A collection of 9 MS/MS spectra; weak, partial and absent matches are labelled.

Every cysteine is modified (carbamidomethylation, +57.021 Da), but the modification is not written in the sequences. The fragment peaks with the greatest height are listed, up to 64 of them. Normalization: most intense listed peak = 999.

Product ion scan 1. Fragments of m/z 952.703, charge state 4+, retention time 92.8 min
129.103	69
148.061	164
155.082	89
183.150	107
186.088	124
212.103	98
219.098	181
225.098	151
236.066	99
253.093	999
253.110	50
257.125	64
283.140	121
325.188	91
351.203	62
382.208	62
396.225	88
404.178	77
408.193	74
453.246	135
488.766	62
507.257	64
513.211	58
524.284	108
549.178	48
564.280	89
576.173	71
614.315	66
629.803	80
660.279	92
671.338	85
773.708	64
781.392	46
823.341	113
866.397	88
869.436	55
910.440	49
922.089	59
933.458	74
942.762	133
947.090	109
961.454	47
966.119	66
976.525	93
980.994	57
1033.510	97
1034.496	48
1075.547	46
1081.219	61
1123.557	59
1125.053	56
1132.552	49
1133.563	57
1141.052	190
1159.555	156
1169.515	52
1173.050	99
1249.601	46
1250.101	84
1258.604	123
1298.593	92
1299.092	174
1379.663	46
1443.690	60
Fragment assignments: 148.06 [y1], 219.10 [y2], 404.18 [y4], 614.32 [y6], 671.34 [y7], 253.09 [b2], 513.21 [b4], 660.28 [b5], 823.34 [b6], 1132.55 [b9], 980.99 [b16^2+], 1125.05 [b19^2+], 966.12 [b25^3+], 781.39 [y8-H2O], 1379.66 [y26-NH3^2+], 1159.56 [b20-H3PO4^2+], 1258.60 [b22-H3PO4^2+], 1298.59 [b22-H2O^2+], 1299.09 [b22-NH3^2+], 225.10 [a2], 155.08 [internal-GP], 186.09 [internal-QG], 212.10 [internal-PN], 257.13 [internal-NAA], 283.14 [internal-PNA], 325.19 [internal-PIN], 382.21 [internal-GPIN], 396.23 [internal-PNAL], 408.19 [internal-PYF], 524.28 [internal-PNALQ], 1133.56 [b9 iso1]
Peptide: DHPYFYPIVKEQGRMVSSNS[Phospho]PTPNALQGPINAAE (75%) / DHPYFYPIVKEQGRMVSS[Phospho]NSPTPNALQGPINAAE (5%) / DHPYFYPIVKEQGRMVS[Phospho]SNSPTPNALQGPINAAE (5%)
Neutral mass: 3806.783 Da

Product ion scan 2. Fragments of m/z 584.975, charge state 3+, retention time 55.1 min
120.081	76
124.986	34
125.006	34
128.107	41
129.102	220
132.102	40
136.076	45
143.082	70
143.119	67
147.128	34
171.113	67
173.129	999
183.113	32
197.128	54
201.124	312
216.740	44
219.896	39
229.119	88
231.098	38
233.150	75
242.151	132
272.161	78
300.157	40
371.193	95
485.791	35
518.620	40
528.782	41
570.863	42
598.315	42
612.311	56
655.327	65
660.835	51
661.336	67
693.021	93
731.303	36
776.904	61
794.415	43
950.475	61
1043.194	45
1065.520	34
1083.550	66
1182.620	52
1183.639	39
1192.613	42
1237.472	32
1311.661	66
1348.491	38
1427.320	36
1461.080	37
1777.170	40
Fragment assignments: 132.10 [y1], 233.15 [y2], 598.32 [y5], 1083.55 [y9], 1182.62 [y10], 1311.66 [y11], 776.90 [y14^2+], 201.12 [b2], 272.16 [b3], 1065.52 [y9-H2O], 183.11 [b2-H2O], 173.13 [a2], 143.08 [internal-AA], 143.12 [internal-VA-CO], 171.11 [internal-VA], 229.12 [internal-VE], 231.10 [internal-ET], 242.15 [internal-VAA], 300.16 [internal-AVE], 371.19 [internal-AAVE]
Peptide: TVAAVEVENNKHVETL (99%)
Modifications: none; Monoisotopic mass: 1751.9054 Da; Intensity explained: 61%; Neutral mass: 1751.903 Da

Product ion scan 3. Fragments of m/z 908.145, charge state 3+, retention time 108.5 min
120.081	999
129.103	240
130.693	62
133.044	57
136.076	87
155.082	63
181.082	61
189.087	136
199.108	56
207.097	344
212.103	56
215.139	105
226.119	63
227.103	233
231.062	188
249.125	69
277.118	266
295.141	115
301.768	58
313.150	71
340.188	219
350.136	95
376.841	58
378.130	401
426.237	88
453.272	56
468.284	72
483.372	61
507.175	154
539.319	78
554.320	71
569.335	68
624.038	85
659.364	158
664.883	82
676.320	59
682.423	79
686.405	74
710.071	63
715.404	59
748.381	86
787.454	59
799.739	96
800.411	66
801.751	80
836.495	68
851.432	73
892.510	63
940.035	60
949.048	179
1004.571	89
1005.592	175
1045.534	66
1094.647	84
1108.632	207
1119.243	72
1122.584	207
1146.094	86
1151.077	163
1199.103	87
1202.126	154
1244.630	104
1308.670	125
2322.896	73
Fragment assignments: 207.10 [y2], 659.36 [y6], 787.45 [y7], 1308.67 [y12], 1108.63 [y20^2+], 231.06 [b2], 378.13 [b3], 507.18 [b4], 1202.13 [b21^2+], 189.09 [y2-H2O], 350.14 [a3], 199.11 [internal-EP-CO], 212.10 [internal-PN], 215.14 [internal-TI], 227.10 [internal-EP], 249.13 [internal-FT], 277.12 [internal-FE], 295.14 [internal-PNT-H2O], 313.15 [internal-PNT], 340.19 [internal-PEI], 426.24 [internal-PNTI], 453.27 [internal-PEII], 468.28 [internal-KPEI], 554.32 [internal-PEIIT], 682.42 [internal-PNTIKK], 120.08 [imm F]
Peptide: DDFEPNTIKKLLGESFTKPEIITS (90%)
Modifications: none; Monoisotopic mass: 2721.4113 Da; Intensity explained: 58%; Neutral mass: 2721.413 Da

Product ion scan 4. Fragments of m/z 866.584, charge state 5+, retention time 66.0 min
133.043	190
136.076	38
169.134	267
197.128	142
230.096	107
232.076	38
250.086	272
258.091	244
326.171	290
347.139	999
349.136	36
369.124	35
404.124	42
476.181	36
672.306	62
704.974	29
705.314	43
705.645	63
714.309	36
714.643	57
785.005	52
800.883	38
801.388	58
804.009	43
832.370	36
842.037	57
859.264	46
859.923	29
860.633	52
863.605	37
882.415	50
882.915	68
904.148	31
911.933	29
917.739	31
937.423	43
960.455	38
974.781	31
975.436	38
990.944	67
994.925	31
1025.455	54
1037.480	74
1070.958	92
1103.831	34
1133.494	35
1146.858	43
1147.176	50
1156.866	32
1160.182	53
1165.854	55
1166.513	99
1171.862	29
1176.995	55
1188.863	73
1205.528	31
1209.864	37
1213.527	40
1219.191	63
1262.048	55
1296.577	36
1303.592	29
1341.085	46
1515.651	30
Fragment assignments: 250.09 [y2], 347.14 [y3], 476.18 [y4], 672.31 [y6], 404.12 [b4], 800.88 [b14^2+], 990.94 [b17^2+], 1070.96 [b18^2+], 714.31 [b18^3+], 1177.00 [b20^2+], 785.01 [b20^3+], 804.01 [b21^3+], 1262.05 [b22^2+], 1341.09 [b24^2+], 974.78 [b26^3+], 1103.83 [b30^3+], 1165.85 [b32^3+], 1219.19 [b33^3+], 232.08 [y2-H2O], 169.13 [internal-PV-CO], 197.13 [internal-PV], 230.10 [internal-CP-CO], 258.09 [internal-CP], 326.17 [internal-PVE], 133.04 [imm C(cam)], 136.08 [imm Y], 714.64 [b18^3+ iso1], 801.39 [b14^2+ iso1]
Peptide: DAGCPKPRTCKESIYGCCPDGLSAKLGESNEGCPVEPCA as its M+2 isotope (85%)
Modifications: only the fixed ones; Monoisotopic mass: 4325.8578 Da; Intensity explained: 69%; Neutral mass: 4327.884 Da (M+2 peak)

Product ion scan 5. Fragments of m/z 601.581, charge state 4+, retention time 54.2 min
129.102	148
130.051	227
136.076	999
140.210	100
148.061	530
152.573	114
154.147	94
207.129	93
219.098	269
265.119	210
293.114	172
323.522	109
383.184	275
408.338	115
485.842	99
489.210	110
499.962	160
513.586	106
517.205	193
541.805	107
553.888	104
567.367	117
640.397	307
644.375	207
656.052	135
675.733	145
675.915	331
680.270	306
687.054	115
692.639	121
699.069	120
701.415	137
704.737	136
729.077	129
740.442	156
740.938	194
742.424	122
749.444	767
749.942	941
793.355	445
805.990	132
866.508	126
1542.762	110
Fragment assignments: 148.06 [y1], 219.10 [y2], 644.38 [y12^2+], 749.44 [y14^2+], 499.96 [y14^3+], 805.99 [y15^2+], 293.11 [b2], 517.21 [b4], 680.27 [b5], 793.36 [b6], 729.08 [b19^3+], 130.05 [y1-H2O], 740.44 [y14-H2O^2+], 740.94 [y14-NH3^2+], 265.12 [a2], 489.21 [a4], 136.08 [imm Y], 749.94 [y14^2+ iso1]
Peptide: YESHYLLPLGRKKGAKLTEAE (90%)
Modifications: none; Monoisotopic mass: 2402.2958 Da; Intensity explained: 64%; Neutral mass: 2402.295 Da

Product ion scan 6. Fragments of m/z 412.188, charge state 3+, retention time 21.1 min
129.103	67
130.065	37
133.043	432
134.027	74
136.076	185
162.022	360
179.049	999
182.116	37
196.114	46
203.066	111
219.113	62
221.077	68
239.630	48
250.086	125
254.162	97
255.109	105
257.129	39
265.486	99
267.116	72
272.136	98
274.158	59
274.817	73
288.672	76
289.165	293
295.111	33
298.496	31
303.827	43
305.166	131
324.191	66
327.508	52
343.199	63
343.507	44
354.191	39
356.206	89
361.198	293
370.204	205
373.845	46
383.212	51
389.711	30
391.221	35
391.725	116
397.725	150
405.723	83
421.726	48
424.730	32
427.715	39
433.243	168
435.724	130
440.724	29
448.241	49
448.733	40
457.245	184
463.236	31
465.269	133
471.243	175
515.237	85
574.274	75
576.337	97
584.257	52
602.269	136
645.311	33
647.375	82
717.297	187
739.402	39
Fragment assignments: 179.05 [y1], 250.09 [y2], 373.85 [y9^3+], 427.72 [b7^2+], 133.04 [imm C(cam)], 136.08 [imm Y]
Peptide: DPRHGKYMAC (45%)
Neutral mass: 1233.542 Da

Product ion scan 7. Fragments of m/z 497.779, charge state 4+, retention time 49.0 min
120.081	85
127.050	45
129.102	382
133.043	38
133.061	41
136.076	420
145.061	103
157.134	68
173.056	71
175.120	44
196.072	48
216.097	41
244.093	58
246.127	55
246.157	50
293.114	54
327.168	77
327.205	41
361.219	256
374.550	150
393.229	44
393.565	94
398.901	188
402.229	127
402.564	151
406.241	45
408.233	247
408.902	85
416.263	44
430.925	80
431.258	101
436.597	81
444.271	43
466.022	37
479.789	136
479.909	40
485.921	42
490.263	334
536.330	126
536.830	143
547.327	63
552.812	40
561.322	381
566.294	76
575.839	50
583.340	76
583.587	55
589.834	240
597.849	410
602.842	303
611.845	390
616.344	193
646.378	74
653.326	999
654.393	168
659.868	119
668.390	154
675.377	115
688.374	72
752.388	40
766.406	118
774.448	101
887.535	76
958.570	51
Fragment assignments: 361.22 [y3], 490.26 [y4], 653.33 [y5], 327.17 [y5^2+], 766.41 [y6], 406.24 [b6^2+], 561.32 [b9^2+], 374.55 [b9^3+], 611.85 [b10^2+], 408.23 [b10^3+], 668.39 [b11^2+], 552.81 [b9-NH3^2+], 602.84 [b10-H2O^2+], 659.87 [b11-NH3^2+], 216.10 [internal-NT], 293.11 [internal-YE], 133.04 [imm C(cam)], 136.08 [imm Y]
Peptide: RLKPCRVPNTLYEVRS (90%)
Modifications: only the fixed ones; Monoisotopic mass: 1987.0785 Da; Intensity explained: 48%; Neutral mass: 1987.087 Da

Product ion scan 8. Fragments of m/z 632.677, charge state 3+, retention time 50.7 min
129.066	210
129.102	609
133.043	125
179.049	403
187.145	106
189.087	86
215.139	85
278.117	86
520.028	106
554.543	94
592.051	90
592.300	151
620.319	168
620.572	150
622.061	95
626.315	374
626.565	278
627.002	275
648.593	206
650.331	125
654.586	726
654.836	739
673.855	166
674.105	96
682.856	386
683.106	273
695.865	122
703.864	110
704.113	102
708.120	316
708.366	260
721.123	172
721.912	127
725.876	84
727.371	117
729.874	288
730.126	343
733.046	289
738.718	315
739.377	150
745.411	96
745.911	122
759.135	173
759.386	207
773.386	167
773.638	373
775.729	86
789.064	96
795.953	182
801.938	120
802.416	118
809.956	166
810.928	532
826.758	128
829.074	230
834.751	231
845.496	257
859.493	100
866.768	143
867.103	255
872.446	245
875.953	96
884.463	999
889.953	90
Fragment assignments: 179.05 [y1], 278.12 [y2], 745.41 [y12^2+], 810.93 [y13^2+], 884.46 [y14^2+], 809.96 [b13^2+], 859.49 [b14^2+], 802.42 [y13-NH3^2+], 875.95 [y14-NH3^2+], 627.00 [prec-NH3^3+], 133.04 [imm C(cam)], 745.91 [y12^2+ iso1]
Peptide: KFMTNRLLARKQMVC (90%)
Modifications: only the fixed ones; Monoisotopic mass: 1895.0056 Da; Intensity explained: 22%; Neutral mass: 1895.009 Da

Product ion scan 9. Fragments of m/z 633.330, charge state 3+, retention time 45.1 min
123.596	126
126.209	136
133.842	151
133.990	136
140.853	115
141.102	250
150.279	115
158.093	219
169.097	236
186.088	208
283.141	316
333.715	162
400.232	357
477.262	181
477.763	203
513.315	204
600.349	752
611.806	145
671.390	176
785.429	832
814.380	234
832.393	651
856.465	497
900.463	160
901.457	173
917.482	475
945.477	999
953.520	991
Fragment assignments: 400.23 [y3], 513.32 [y4], 600.35 [y5], 671.39 [y6], 785.43 [y7], 856.47 [y8], 953.52 [y9], 477.26 [y9^2+], 186.09 [b2], 832.39 [b8], 945.48 [b9], 814.38 [b8-H2O], 158.09 [a2], 917.48 [a9], 141.10 [internal-PA-CO], 169.10 [internal-PA], 283.14 [internal-PAN], 477.76 [y9^2+ iso1]
Peptide: NASQRSSTLPANASLPRQ (99%)
Modifications: none; Monoisotopic mass: 1896.9766 Da; Intensity explained: 85%; Neutral mass: 1896.968 Da

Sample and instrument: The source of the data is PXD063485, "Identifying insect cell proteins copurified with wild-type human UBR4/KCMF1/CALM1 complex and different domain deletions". The sample was sourced from Trichoplusia ni. Sample details: strain: High Five cells; material: purified recombinant human UBR4/KCMF1/CALM1 complex with copurified insect proteins; extract: HisTrap affinity and size-exclusion purification. The protease here was Asp-N. Acquisition: HCD on Orbitrap Exploris 480.